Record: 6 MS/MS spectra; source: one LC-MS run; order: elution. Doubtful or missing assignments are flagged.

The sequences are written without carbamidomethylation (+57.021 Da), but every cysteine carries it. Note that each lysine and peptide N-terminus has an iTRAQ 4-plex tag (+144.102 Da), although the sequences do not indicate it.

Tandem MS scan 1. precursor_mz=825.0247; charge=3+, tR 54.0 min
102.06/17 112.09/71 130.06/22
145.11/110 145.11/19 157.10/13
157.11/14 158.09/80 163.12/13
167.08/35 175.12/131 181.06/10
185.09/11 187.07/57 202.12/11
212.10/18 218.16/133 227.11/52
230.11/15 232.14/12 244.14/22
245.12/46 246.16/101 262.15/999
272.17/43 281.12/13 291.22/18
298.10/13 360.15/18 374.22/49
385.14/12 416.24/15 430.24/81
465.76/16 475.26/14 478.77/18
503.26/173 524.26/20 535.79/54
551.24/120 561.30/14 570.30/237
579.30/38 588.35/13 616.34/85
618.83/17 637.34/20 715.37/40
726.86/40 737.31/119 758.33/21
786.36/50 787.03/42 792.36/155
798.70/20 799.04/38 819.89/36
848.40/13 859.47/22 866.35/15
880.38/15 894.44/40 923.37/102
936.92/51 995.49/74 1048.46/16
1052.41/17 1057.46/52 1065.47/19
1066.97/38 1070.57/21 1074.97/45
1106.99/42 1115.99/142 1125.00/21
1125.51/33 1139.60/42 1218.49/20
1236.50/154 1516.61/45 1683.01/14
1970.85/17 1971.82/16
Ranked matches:
1. TQEISRPNS[Phospho]PSEGEGESSDSR (0.99)
Mods: phosphorylation on S9
Calculated mass: 2472.0524 Da
Peak assignments:
102.06 → E immonium
112.09 → R-NH3 immonium
145.11 → cleaved tag
157.10 → PS-CO internal
157.11 → y1-H2O
158.09 → y1-NH3
167.08 → PS-H2O internal
175.12 → y1
185.09 → PS internal
187.07 → EG internal
212.10 → PN internal
218.16 → a1
244.14 → y2-H2O
245.12 → y2-NH3
246.16 → b1
262.15 → y2
360.15 → y3-NH3
374.22 → b2
430.24 → b6++
475.26 → a3
478.77 → b7++
503.26 → b3
535.79 → b8++
551.24 → y5
570.30 → b9-H3PO4++
588.35 → a4
616.34 → b4
618.83 → b10-H3PO4++
726.86 → b12-H3PO4++
737.31 → y7
792.36 → precursor-H3PO4+++
819.89 → b14-H3PO4++
848.40 → b15-H3PO4++
859.47 → b6
866.35 → y8
880.38 → y17-H3PO4++
923.37 → y9
936.92 → y18-H3PO4++
1052.41 → y10
1065.47 → y20-H3PO4++
1070.57 → b8
1139.60 → b9-H3PO4
1218.49 → y12-H2O
1236.50 → y12
1516.61 → y15-H3PO4

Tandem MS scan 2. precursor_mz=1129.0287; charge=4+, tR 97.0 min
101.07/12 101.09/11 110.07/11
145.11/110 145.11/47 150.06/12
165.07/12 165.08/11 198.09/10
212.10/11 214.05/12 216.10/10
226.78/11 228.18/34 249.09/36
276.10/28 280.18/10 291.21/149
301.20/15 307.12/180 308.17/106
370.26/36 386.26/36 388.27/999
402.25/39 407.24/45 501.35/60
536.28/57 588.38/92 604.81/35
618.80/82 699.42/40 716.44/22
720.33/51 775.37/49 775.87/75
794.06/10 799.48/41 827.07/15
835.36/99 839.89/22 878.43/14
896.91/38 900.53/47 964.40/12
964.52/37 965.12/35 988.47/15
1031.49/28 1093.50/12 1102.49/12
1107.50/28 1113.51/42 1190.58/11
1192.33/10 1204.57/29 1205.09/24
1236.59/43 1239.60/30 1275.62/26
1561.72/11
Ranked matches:
1. YVES[Phospho]DDEKPTDENVNEKAATENSENDITM[Oxidation]QSLPK (0.99)
Mods: phosphorylation on S4 and oxidation on M29
Calculated mass: 4512.0862 Da
Peak assignments:
101.07 → Q immonium
145.11 → cleaved tag
198.09 → QS-H2O internal
216.10 → QS internal
249.09 → TM[Oxidation] internal
276.10 → M[Oxidation]Q internal
280.18 → a1
291.21 → y1
308.17 → b1
370.26 → y2-H2O
388.27 → y2
402.25 → EK internal
407.24 → b2
501.35 → y3
536.28 → b3
588.38 → y4
618.80 → b8-H3PO4++
699.42 → y5-NH3
716.44 → y5
720.33 → b5-H3PO4
775.37 → b11-H3PO4++
775.87 → b11-H3PO4++ isotope
799.48 → y6-CH4SO
835.36 → b6-H3PO4
839.89 → b12-H3PO4++
896.91 → b13-H3PO4++
900.53 → y7-CH4SO
964.40 → b7-H3PO4
964.52 → y7
1236.59 → b8-H3PO4
1239.60 → b18-H3PO4++

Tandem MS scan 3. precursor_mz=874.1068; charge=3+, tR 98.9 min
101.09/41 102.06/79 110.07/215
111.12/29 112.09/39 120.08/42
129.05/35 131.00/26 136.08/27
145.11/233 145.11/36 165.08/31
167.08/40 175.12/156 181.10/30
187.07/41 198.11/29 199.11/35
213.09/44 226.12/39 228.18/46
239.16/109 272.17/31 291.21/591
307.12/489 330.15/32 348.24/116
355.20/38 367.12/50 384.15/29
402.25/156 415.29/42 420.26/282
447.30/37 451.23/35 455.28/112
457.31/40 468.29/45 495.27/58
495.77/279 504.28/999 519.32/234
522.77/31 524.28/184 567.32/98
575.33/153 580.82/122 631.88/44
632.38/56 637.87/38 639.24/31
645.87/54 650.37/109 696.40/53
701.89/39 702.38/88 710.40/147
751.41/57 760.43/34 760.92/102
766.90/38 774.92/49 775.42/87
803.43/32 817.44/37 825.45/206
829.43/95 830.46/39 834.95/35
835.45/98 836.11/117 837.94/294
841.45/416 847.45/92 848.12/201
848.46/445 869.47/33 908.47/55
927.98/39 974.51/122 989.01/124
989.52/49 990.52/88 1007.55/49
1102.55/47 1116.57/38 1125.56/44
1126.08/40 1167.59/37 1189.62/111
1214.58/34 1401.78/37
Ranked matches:
1. RRPGPSPDGLLEEGS[Phospho]PTMVEK (0.99)
Mods: phosphorylation on S15
Calculated mass: 2619.2971 Da
Peak assignments:
102.06 → E immonium
112.09 → R-NH3 immonium
145.11 → cleaved tag
181.10 → PT-H2O internal
187.07 → EG internal
199.11 → PT internal
213.09 → PD internal
291.21 → y1
330.15 → PTM internal
402.25 → y2-H2O
420.26 → y2
457.31 → b2
495.27 → b8-H2O++
495.77 → b8-NH3++
504.28 → b8++
519.32 → y3
524.28 → b9-NH3++
580.82 → b10-NH3++
645.87 → b11++
650.37 → y4
701.89 → b12-NH3++
710.40 → b12++
751.41 → y5
774.92 → b13++
775.42 → b13++ isotope
803.43 → b14++
830.46 → y6-H2O
837.94 → b15-H3PO4++
841.45 → precursor-H3PO4+++
848.46 → y6
974.51 → y8-H3PO4
990.52 → b8-NH3
1007.55 → b8
1116.57 → b20-H3PO4++

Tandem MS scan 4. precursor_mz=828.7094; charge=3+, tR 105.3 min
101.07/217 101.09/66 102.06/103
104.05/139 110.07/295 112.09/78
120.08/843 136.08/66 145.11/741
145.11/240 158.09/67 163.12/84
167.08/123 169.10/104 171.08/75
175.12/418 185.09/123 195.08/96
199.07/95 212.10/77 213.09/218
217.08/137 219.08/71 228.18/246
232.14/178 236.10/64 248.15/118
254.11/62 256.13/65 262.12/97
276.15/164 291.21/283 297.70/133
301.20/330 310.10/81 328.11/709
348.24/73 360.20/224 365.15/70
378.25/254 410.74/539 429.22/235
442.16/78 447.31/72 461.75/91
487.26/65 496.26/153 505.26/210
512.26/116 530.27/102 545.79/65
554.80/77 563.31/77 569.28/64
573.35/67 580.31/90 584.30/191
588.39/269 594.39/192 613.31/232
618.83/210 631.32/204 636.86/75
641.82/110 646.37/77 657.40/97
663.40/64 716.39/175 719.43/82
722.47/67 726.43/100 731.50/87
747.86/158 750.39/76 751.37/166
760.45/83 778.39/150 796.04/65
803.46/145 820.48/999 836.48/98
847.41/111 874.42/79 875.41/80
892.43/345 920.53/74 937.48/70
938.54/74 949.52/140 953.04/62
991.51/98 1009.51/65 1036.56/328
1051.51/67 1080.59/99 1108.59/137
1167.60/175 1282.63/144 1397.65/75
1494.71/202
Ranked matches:
1. SQS[Phospho]TTFNPDDMSEPEFKR (0.65)
2. SQSTT[Phospho]FNPDDMSEPEFKR (0.20)
3. SQST[Phospho]TFNPDDMSEPEFKR (0.15)
The doubt is over which residue is modified.
Peak assignments (best match):
101.07 → Q immonium
102.06 → E immonium
104.05 → M immonium
112.09 → R-NH3 immonium
120.08 → F immonium
145.11 → cleaved tag
158.09 → y1-NH3
175.12 → y1
185.09 → PD-CO internal
199.07 → SE-H2O internal
212.10 → NP internal
213.09 → PD internal
217.08 → SE internal
219.08 → MS internal
232.14 → b1
262.12 → FN internal
297.70 → y3++
328.11 → PDD internal
360.20 → b2
410.74 → y5++
429.22 → b3-H3PO4
442.16 → NPDD internal
447.31 → y2
530.27 → b4-H3PO4
584.30 → y8++
594.39 → y3
631.32 → b5-H3PO4
641.82 → y9++
646.37 → PEFK internal
747.86 → y11++
778.39 → b6-H3PO4
796.04 → precursor-H3PO4+++
803.46 → y5-NH3
820.48 → y5
892.43 → b7-H3PO4
949.52 → y6
1036.56 → y7
1167.60 → y8
1282.63 → y9
1397.65 → y10
1494.71 → y11

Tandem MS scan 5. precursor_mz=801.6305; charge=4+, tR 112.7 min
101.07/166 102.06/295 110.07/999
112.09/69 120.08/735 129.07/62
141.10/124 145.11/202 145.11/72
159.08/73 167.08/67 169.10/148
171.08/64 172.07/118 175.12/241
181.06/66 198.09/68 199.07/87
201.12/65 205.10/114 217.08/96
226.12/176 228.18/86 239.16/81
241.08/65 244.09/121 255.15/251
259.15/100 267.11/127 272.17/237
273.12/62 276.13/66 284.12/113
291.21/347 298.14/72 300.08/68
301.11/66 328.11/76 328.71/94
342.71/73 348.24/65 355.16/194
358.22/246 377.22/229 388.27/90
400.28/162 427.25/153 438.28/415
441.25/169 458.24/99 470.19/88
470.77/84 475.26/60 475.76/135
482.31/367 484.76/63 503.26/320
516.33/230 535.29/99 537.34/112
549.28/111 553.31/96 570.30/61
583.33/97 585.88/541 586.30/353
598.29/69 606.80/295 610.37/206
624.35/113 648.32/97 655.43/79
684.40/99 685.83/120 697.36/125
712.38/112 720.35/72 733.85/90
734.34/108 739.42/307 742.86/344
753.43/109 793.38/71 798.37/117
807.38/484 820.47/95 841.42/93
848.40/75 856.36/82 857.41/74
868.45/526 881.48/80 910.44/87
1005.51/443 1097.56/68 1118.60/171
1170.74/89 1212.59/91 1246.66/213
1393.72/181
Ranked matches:
1. VRHFS[Phospho]QSEDTGNEVFGALHEEQPLPR (0.99)
Mods: phosphorylation on S5
Calculated mass: 3202.4955 Da
Peak assignments:
101.07 → Q immonium
102.06 → E immonium
110.07 → H immonium
112.09 → R-NH3 immonium
120.08 → F immonium
129.07 → GA internal
145.11 → cleaved tag
159.08 → TG internal
172.07 → GN internal
175.12 → y1
199.07 → SE-H2O internal
205.10 → FG internal
217.08 → SE internal
226.12 → QP internal
244.09 → NE internal
255.15 → y2-NH3
267.11 → HE internal
272.17 → y2
273.12 → TGN internal
276.13 → FGA internal
301.11 → GNE internal
342.71 → b4++
355.16 → EQP internal
377.22 → b5-H3PO4++
400.28 → b2
441.25 → b6-H3PO4++
482.31 → y4
484.76 → b7-H3PO4++
503.26 → y8++
537.34 → b3
549.28 → b8-H3PO4++
606.80 → b9-H3PO4++
610.37 → y5
684.40 → b4
685.83 → b11-H3PO4++
697.36 → y12++
742.86 → b12-H3PO4++
753.43 → b5-H3PO4
807.38 → b13-H3PO4++
856.36 → b13++
868.45 → y7
881.48 → b6-H3PO4
1005.51 → y8
1097.56 → b8-H3PO4
1118.60 → y9
1212.59 → b9-H3PO4
1246.66 → y11
1393.72 → y12

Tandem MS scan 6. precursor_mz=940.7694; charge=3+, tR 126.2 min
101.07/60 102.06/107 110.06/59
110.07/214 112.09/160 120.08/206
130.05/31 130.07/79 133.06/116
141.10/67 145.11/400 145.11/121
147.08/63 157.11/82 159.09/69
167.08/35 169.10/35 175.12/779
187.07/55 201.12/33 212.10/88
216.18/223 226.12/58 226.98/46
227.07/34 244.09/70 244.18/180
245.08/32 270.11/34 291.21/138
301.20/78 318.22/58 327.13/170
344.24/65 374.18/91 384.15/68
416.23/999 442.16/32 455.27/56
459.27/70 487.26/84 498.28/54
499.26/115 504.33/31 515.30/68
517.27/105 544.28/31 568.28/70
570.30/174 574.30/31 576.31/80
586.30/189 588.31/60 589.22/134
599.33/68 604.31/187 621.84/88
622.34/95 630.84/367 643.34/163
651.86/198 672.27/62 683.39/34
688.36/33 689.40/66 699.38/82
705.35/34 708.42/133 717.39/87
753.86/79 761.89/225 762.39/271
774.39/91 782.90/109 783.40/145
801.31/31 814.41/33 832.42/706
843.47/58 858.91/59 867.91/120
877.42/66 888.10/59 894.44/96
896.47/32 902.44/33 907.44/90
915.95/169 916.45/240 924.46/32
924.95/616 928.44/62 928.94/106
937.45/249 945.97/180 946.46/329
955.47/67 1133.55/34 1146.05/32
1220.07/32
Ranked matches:
1. VGDTSLDPNDFDFTVTGRGS[Phospho]PSRR (0.55)
2. VGDTSLDPNDFDFT[Phospho]VTGRGSPSRR (0.20)
3. VGDTSLDPNDFDFTVT[Phospho]GRGSPSRR (0.10)
The doubt is over which residue is modified.
Peak assignments (best match):
112.09 → R-NH3 immonium
120.08 → F immonium
145.11 → cleaved tag
157.11 → y1-H2O
175.12 → y1
216.18 → a1
244.18 → b1
301.20 → b2
327.13 → DPN internal
416.23 → b3
442.16 → DPND internal
498.28 → y4-NH3
499.26 → b4-H2O
515.30 → y4
517.27 → b4
576.31 → a5
586.30 → b5-H2O
589.22 → PNDFD internal
604.31 → b5
651.86 → y12-H3PO4++
689.40 → a6
699.38 → b6-H2O
717.39 → b6
782.90 → y14-H3PO4++
783.40 → y14-H3PO4++ isotope
814.41 → b7-H2O
832.42 → b7
877.42 → y7-H2O
945.97 → y17-H3PO4++
946.46 → y17-H3PO4++ isotope

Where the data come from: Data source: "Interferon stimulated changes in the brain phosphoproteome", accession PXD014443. The sample was obtained from Mus musculus. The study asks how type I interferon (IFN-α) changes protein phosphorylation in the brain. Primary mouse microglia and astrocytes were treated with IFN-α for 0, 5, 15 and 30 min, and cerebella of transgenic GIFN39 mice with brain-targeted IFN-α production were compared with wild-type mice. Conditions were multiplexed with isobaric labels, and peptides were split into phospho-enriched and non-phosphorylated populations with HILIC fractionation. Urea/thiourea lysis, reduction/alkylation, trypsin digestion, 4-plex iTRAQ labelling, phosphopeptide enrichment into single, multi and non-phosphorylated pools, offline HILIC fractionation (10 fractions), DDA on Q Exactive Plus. The sample: material: primary astrocytes; extract: singly phosphorylated peptides; fraction: 2. Proteins were proteolysed with trypsin.